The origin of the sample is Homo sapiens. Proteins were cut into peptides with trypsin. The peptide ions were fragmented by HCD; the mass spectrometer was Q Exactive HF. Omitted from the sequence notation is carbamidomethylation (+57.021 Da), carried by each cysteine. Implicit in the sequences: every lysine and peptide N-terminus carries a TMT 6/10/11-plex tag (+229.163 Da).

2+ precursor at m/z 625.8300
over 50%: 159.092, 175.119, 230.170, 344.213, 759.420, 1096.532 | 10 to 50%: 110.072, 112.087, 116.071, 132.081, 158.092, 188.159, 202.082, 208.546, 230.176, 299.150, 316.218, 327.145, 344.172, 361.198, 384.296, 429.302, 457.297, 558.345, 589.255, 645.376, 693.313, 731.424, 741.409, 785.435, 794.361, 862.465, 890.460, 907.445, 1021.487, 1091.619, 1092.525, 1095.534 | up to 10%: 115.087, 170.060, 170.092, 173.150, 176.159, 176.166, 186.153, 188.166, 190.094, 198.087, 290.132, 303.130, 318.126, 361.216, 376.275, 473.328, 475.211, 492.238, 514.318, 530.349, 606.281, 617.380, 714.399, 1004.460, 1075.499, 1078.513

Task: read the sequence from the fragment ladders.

Neutral mass 1249.645 Da (precursor m/z 625.8300, 2+).

From the C-terminus, the y series, with water plus one proton (19.018) as its origin:
y1 175.119: +156.101 = R
y2 361.198: +186.079 = W
y3 492.238: +131.040 = M
y4 606.281: +114.043 = N
y5 693.313: +87.032 = S
y6 794.361: +101.048 = T
y7 907.445: +113.084 = L/I
Between the last y ion and the whole peptide (MH+): 343.21 = N with the terminal +229.16

b-ion ladder, read starting at the N-terminus, from a single proton (1.007):
b1 344.213: +343.206 = N with the terminal +229.16
b2 457.297: +113.084 = L/I
b3 558.345: +101.048 = T
b4 645.376: +87.031 = S
b5 759.420: +114.044 = N
b6 890.460: +131.040 = M
Going from the last b ion to the whole peptide (MH+ minus water): 342.18 = tentatively R + W, order unknown

The matched peptide reads NLTSNMWR and has a calculated mass of 1249.644 Da. The ladders do not distinguish L from I.

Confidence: 0.99
Peak identities: [(112.087, "immonium R-NH3"), (158.092, "y1-NH3"), (159.092, "immonium W"), (175.119, "y1"), (202.082, "int(SN)"), (230.170, "cleaved tag"), (290.132, "int(MW-CO)"), (303.130, "int(TSN)"), (316.218, "a1"), (318.126, "int(MW)"), (344.172, "y2-NH3"), (344.213, "b1"), (361.198, "y2"), (429.302, "a2"), (457.297, "b2"), (475.211, "y3-NH3"), (492.238, "y3"), (530.349, "a3"), (558.345, "b3"), (589.255, "y4-NH3"), (606.281, "y4"), (617.380, "a4"), (645.376, "b4"), (693.313, "y5"), (731.424, "a5"), (741.409, "b5-H2O"), (759.420, "b5"), (794.361, "y6"), (862.465, "a6"), (890.460, "b6"), (907.445, "y7")]